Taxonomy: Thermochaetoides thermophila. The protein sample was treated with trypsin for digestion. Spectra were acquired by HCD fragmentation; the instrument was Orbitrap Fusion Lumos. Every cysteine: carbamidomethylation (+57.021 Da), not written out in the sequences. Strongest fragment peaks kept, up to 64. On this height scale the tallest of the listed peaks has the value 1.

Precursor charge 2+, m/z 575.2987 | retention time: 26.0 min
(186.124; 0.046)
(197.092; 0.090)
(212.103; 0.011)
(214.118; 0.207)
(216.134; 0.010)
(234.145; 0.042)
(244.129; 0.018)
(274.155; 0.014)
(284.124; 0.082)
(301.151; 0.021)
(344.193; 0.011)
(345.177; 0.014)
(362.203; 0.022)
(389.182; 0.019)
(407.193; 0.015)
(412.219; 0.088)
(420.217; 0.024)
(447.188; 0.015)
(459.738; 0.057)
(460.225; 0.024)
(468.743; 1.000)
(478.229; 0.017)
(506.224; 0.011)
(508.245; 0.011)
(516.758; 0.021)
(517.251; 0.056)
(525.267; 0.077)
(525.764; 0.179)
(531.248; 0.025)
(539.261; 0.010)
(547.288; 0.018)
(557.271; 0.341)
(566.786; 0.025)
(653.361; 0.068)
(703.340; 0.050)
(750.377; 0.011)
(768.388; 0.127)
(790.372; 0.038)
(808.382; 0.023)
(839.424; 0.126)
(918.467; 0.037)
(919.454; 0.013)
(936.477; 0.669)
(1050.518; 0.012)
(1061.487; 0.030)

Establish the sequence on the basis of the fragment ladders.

A neutral mass of 1148.583 Da follows from the precursor at m/z 575.2987 with charge 2+.

In the y series, reading runs from the C-terminus and begins at water plus a proton (19.018):
y2 234.145: +215.127 = a gap, perhaps K + S
y3 362.203: +128.058 = Q
y4 525.267: +163.064 = Y
y5 653.361: +128.094 = K
y6 768.388: +115.027 = D
y7 839.424: +71.036 = A
y8 936.477: +97.053 = P
y9 1050.518: +114.041 = N
Between the last y ion and the whole peptide (MH+): 99.07 = V

So far the sequence reads VNPADKYQ<215.127>, with masses in place of the unread parts.

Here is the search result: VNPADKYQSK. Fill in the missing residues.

SK weighs 215.127, for the gap of 215.127.
Calculated mass 1148.583 Da; observed 1148.583 Da.

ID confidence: confident, 99%
Annotated peaks: 234.145 y2; 362.203 y3; 525.267 y4; 653.361 y5; 768.388 y6; 839.424 y7; 420.217 y7^2; 936.477 y8; 468.743 y8^2; 1050.518 y9; 525.764 y9^2; 214.118 b2; 216.134 y2-18; 344.193 y3-18; 345.177 y3-17; 508.245 y4-17; 750.377 y6-18; 918.467 y8-18; 919.454 y8-17; 459.738 y8-18^2; 460.225 y8-17^2; 516.758 y9-18^2; 517.251 y9-17^2; 197.092 b2-17; 186.124 a2; 566.786 parent-17^2; 212.103 int NP; 244.129 int DK; 284.124 int PAD; 407.193 int DKY; 412.219 int PADK; 478.229 int ADKY; 703.340 int PADKYQ